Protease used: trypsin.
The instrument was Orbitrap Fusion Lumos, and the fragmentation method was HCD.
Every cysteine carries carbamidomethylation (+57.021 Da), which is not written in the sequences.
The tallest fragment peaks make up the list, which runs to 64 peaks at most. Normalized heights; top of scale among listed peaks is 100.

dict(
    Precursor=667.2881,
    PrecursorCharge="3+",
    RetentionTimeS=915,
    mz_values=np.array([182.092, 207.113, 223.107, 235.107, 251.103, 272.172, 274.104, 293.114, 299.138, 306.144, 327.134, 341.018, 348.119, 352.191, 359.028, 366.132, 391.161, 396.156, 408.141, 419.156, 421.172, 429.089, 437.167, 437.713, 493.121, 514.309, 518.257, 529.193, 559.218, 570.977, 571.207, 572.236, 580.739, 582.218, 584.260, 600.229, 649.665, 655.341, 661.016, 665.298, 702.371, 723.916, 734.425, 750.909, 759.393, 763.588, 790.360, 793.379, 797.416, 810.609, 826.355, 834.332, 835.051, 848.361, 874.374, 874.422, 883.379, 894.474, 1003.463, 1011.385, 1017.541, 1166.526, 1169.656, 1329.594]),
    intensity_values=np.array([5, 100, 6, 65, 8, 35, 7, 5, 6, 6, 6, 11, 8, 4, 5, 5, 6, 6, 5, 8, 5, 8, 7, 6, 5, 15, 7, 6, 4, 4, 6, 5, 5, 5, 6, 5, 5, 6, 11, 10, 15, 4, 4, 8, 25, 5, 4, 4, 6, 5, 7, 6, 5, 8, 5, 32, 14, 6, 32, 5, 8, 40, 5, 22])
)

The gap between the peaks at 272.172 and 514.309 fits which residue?
The spacing of 242.137 matches lysine (K) with a diglycine remnant of ubiquitin, whose residue mass is 242.138.

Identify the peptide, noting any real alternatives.
AYADSYYYEDGGMK(+114.04)PR
Confidence: confident, 99%

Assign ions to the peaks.
207.113 is a2+, 223.107 is int. SY-CO, 235.107 is b2+, 251.103 is int. SY, 272.172 is y2+, 274.104 is int. ADS, 293.114 is int. YE, 299.138 is int. YY-CO, 306.144 is b3+, 327.134 is int. YY, 348.119 is int. DSY-H2O, 366.132 is int. DSY, 408.141 is int. YED, 421.172 is b4+, 437.167 is int. YADS, 437.713 is y7++, 514.309 is y3+, 529.193 is int. DSYY, 571.207 is int. YYED, 665.298 is y10++, 702.371 is y5+, 759.393 is y6+, 834.332 is b7+, 874.374 is y14-H2O++, 874.422 is y7+, 883.379 is y14++, 1003.463 is y8+, 1166.526 is y9+, 1329.594 is y10+

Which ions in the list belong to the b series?
b2, b3, b4 and b7.